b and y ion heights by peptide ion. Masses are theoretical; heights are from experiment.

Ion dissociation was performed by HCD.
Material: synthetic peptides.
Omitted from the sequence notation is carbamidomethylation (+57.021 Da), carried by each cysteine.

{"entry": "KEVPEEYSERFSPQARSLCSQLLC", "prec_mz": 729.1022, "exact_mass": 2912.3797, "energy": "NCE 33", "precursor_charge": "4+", "mass": [179.048,258.145,292.133,357.213,405.217,454.266,620.307,674.329,697.833,712.024,712.351,741.349,765.367,789.875,794.378,837.064,874.759,875.415,1191.063,1247.590,1255.092,1311.635], "RelativeIntensity": [1000,59,279,263,14,7,9,13,9,31,70,27,45,11,45,193,52,98,94,17,77,17], "assignment": ["y1","b2","y2","b3","y3","b4","y5","b17+++","b11++","b18+++","b6","b12++","b19+++","b13++","b20+++","b21+++","b22+++","b7","b20++","b10","b21++","b22++"]}

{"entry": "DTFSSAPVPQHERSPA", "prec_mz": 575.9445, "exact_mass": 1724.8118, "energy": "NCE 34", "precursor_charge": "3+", "mass": [187.108,217.082,274.140,348.675,364.150,412.704,430.241,451.182,461.230,510.765,559.283,559.291,594.810,638.326,681.842,696.342,755.376,824.401,921.454,1020.522,1117.575,1188.612,1275.644], "RelativeIntensity": [82,215,14,49,22,17,56,21,1000,45,385,385,140,106,177,155,48,32,571,36,115,7,5], "assignment": ["y2","b2","y3","y6++","b3","y7++","y4","b4","y8++","y9++","y5","y10++","y11++","y12++","y13++","y6","y14++","y7","y8","y9","y10","y11","y12"]}

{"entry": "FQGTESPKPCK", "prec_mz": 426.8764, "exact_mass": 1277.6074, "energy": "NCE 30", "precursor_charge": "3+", "mass": [147.113,276.134,307.143,358.692,404.196,423.213,473.737,502.247,532.291,566.277,629.344,716.376,845.419], "RelativeIntensity": [277,253,77,236,643,117,117,1000,159,151,476,256,160], "assignment": ["y1","b2","y2","y6++","y3","y7++","y8++","y9++","y4","y10++","y5","y6","y7"]}

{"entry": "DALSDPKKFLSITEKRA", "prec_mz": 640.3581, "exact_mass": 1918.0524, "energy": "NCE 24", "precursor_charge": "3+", "mass": [187.071,300.155,374.251,387.187,402.732,502.214,503.294,558.308,604.341,658.366,709.430,717.425,766.943,773.412,804.457,810.459,867.001], "RelativeIntensity": [303,332,247,101,129,80,58,229,536,101,979,183,289,234,429,1000,312], "assignment": ["b2","b3","y3","b4","y7++","b5","y4","b10++","y5","b12++","y12++","y6","y13++","b14++","y7","y14++","y15++"]}

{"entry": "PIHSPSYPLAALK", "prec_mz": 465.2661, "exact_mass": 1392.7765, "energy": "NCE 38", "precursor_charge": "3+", "mass": [147.113,211.144,218.121,260.197,266.648,306.708,310.164,331.234,348.203,391.695,402.271,435.235,440.222,515.355,532.282,532.288,592.327,612.408,619.320,775.471,782.383,862.503], "RelativeIntensity": [550,542,24,420,55,444,114,373,373,33,691,500,39,528,31,31,29,1000,351,37,134,31], "assignment": ["y1","b2","b4++","y2","b5++","y6++","b6++","y3","b3","b7++","y4","b4","b8++","y5","b10++","b5","y11++","y6","b6","y7","b7","y8"]}

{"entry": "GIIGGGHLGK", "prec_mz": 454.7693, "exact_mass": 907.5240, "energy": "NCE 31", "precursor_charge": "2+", "mass": [147.113,171.113,204.134,284.197,284.664,313.174,317.218,369.716,426.259,454.277,455.261,511.299,568.320,592.320,625.342,738.426], "RelativeIntensity": [87,249,81,29,15,45,42,315,20,469,239,38,183,43,1000,432], "assignment": ["y1","b2","y2","b3","y6++","y7++","y3","y8++","y9++","y4","b6","y5","y6","b7","y7","y8"]}

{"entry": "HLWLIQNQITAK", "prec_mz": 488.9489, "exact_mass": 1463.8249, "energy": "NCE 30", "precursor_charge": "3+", "mass": [147.113,218.150,251.150,319.198,396.232,432.282,437.230,458.267,550.314,560.340,663.398,664.390,674.383,791.456,802.442,915.526], "RelativeIntensity": [194,73,306,249,19,171,357,15,1000,83,239,80,326,47,292,15], "assignment": ["y1","y2","b2","y3","b6++","y4","b3","y8++","b4","y5","b5","y11++","y6","b6","y7","y8"]}

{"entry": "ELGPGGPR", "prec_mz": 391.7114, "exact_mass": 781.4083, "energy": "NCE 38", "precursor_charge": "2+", "mass": [175.119,242.137,272.172,329.193,386.215,483.267,540.289], "RelativeIntensity": [312,543,107,189,1000,315,787], "assignment": ["y1","y5++","y2","y3","y4","y5","y6"]}

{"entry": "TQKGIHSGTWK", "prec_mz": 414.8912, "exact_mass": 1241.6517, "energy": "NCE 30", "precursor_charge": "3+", "mass": [147.113,230.114,333.190,333.192,358.180,414.722,415.230,434.240,443.233,455.741,491.261,507.280,548.780,571.309,578.293,715.352,885.458], "RelativeIntensity": [522,252,246,246,237,221,1000,62,233,50,221,652,34,41,580,231,145], "assignment": ["y1","b2","b6++","y2","y6++","y7++","b4","y3","y8++","b9++","y4","y9++","b10++","y10++","y5","y6","y8"]}